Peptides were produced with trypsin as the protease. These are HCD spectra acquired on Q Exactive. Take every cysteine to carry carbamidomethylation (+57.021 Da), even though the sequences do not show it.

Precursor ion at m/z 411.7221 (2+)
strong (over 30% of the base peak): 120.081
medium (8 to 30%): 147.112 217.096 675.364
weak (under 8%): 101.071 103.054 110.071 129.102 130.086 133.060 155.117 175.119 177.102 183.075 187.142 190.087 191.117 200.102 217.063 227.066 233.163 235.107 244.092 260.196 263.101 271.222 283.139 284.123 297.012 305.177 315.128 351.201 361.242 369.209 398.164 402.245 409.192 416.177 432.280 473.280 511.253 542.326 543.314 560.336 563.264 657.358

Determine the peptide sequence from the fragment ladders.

The neutral mass is 821.430 Da for the 2+ precursor at m/z 411.7221.

Start at 19.018 (water plus a proton) and follow the y series from the C-terminus:
y1 147.112: +128.094 = K
y2 260.196: +113.084 = L/I
y3 361.242: +101.046 = T
y4 432.280: +71.038 = A
y5 560.336: +128.056 = Q
y6 675.364: +115.028 = D
Subtracting the last y ion from MH+: 147.07 = F

The matching sequence is FDQATIK, which has a calculated mass of 821.428 Da. The masses do not tell L from I, so that choice is not read from the ladders.

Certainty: 99%
Fragment assignments: y1 at 147.11; y2 at 260.20; y3 at 361.24; y4 at 432.28; y5 at 560.34; y6 at 675.36; b2 at 263.10; y1-H2O at 129.10; y1-NH3 at 130.09; y5-H2O at 542.33; y5-NH3 at 543.31; y6-H2O at 657.36; a2 at 235.11; int(QA) at 200.10; int(DQ) at 244.09; int(DQA) at 315.13; int(DQAT) at 416.18; imm Q at 101.07; imm F at 120.08